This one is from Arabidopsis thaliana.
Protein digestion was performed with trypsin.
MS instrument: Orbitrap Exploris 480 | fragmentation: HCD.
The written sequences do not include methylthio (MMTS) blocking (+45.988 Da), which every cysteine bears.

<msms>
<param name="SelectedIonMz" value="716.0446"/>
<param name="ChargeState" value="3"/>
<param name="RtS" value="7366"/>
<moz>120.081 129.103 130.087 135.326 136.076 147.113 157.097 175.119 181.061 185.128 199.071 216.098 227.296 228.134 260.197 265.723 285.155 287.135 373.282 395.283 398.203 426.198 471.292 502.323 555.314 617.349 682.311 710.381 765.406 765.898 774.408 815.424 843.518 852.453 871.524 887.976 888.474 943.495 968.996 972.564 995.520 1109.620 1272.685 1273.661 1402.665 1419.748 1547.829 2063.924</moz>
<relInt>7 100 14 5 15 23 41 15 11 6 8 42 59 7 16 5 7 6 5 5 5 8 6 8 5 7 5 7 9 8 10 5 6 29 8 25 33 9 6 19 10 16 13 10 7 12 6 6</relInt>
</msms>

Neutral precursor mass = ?
M = (m/z − 1.00728) × 3 = 2145.112 Da.

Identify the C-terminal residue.
Lysine (K)

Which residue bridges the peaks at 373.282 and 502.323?
That is a gap of 129.041, so it matches glutamate (E) (residue mass 129.043).

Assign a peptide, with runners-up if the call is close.
GVSQAGVQFYHELIDELLK
Estimated confidence: very high
Other candidates: none

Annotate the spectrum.
147.113	y1
260.197	y2
373.282	y3
502.323	y4
617.349	y5
843.518	y7
972.564	y8
1109.620	y9
555.314	y9^2
1272.685	y10
1419.748	y11
710.381	y11^2
774.408	y12^2
852.453	y14^2
887.976	y15^2
995.520	y17^2
157.097	b2
130.087	y1-NH3
765.406	y12-H2O^2
765.898	y12-NH3^2
815.424	y13-NH3^2
943.495	y16-NH3^2
426.198	b5-NH3
129.103	a2
216.098	SQ internal
228.134	VQ internal
285.155	GVQ internal
287.135	SQA internal
120.081	imm F
136.076	imm Y
888.474	y15^2 isotope

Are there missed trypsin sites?
Missed sites: 0.

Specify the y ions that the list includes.
y1, y2, y3, y4, y5, y7, y8, y9, y10, y11, y12, y14, y15 and y17.

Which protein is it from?
Beta-glucosidase 21 (BGLU21, Q9C525), residues 129 to 147; the same sequence is also encoded elsewhere (other genes: 1).

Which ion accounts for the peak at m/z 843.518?
Peak m/z 843.518 -> y7: the last 7 residues (LIDELLK), charge 1+.